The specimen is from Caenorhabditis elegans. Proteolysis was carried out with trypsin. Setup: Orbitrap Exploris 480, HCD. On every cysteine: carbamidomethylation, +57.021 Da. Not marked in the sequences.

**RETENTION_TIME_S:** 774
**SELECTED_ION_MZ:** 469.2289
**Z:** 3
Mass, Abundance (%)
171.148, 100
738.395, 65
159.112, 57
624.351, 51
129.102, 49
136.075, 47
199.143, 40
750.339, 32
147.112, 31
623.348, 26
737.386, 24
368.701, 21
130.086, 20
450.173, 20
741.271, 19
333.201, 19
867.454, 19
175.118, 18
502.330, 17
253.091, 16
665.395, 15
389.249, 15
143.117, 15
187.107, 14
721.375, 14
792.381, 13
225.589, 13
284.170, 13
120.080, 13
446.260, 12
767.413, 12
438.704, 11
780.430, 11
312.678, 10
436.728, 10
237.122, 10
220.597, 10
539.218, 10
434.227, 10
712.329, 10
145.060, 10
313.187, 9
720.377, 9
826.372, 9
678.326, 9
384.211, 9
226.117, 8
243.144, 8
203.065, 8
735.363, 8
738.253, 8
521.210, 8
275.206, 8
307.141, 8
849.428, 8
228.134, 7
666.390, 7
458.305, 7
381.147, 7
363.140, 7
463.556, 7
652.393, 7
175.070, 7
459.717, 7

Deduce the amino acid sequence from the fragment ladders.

The precursor at m/z 469.2289 with charge 3+ has a neutral mass of 1404.665 Da.

Series: y; read from: C-terminus; start: water plus a proton (19.018):
y1 147.112: +128.094 = K
y2 275.206: +128.094 = K
y3 389.249: +114.043 = N
y4 502.330: +113.081 = L/I
y5 665.395: +163.065 = Y
y6 780.430: +115.035 = D
y7 867.454: +87.024 = S
Interval from the last y ion to the full peptide (MH+): 538.22 = residues left unassigned

The b series is read from the N-terminus and starts from a proton (1.007):
b2 253.091: +252.084 = a gap (could be D + H, in either order)
b3 381.147: +128.056 = Q
b5 539.218: +158.071 = a gap (could be A + S, or G + T, in either order)
b7 741.271: +202.053 = a gap (could be D + S, in either order)

So far the sequence reads {252.084}Q{158.071}SDYLNKK, with masses in place of the unread parts. L = Leu or Ile.

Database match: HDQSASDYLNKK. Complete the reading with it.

The gap of 252.084 is HD, calculated 252.086.
The gap of 158.071 is SA, calculated 158.069.
Total: 1404.663 Da calculated, 1404.665 Da from the precursor.

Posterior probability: 0.99
Fragment assignments: 129.102 y1-H2O | 136.075 imm. Y | 147.112 y1 | 130.086 y1-NH3 | 450.173 b4-H2O | 741.271 b7 | 333.201 y5++ | 867.454 y7 | 502.330 y4 | 253.091 b2 | 665.395 y5 | 389.249 y3 | 225.589 b4-H2O++ | 780.430 y6 | 539.218 b5 | 434.227 y7++ | 521.210 b5-H2O | 275.206 y2 | 381.147 b3 | 363.140 b3-H2O | 463.556 precursor-NH3+++